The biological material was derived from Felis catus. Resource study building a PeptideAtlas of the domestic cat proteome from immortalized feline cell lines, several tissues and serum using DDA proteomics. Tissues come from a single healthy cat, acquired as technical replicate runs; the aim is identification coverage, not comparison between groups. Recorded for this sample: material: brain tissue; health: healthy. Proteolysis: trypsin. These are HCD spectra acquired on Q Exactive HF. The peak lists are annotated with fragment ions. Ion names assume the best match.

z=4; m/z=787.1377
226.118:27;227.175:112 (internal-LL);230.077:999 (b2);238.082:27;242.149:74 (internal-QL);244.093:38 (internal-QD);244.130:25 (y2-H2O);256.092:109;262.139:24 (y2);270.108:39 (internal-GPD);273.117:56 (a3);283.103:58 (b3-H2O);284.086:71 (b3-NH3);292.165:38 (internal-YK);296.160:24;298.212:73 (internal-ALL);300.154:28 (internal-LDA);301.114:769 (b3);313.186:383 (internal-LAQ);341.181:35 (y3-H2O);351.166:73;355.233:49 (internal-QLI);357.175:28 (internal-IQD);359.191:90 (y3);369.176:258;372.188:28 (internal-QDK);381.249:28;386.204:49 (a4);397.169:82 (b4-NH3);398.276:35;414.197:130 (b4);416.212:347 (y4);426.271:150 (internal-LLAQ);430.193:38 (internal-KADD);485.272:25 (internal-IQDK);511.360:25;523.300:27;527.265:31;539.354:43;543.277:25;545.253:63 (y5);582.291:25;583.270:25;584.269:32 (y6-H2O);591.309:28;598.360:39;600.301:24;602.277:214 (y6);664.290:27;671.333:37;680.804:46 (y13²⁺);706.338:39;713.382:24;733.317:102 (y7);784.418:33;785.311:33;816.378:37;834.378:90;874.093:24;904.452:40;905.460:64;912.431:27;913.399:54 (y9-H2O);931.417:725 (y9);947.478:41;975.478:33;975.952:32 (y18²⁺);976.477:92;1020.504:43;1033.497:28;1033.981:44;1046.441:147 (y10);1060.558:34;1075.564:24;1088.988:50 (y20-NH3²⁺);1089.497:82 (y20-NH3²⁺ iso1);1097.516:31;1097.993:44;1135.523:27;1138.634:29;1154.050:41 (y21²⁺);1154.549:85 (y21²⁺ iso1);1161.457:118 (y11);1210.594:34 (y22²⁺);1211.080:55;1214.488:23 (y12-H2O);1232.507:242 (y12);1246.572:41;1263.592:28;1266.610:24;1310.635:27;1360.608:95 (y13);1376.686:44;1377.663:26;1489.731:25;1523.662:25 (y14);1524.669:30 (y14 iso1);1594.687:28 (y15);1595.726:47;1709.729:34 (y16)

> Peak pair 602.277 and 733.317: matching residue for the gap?
Spacing 131.040 -> methionine (M), residue mass 131.040.

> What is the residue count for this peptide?
29 amino acid residues.

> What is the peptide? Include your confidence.
DNALLAQLIQDKLDAYKADDPTMGEGPDK
Assignment confidence: 99%

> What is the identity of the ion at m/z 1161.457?
m/z 1161.457 corresponds to y11, i.e. the last 11 residues (DDPTMGEGPDK), charge 1+.

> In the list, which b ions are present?
b2, b3 and b4.

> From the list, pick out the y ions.
y2, y3, y4, y5, y6, y7, y9, y10, y11, y12, y13, y14, y15, y16, y18, y21 and y22.

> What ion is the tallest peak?
At m/z 230.077: b2, corresponding to the first 2 residues (DN), charge 1+.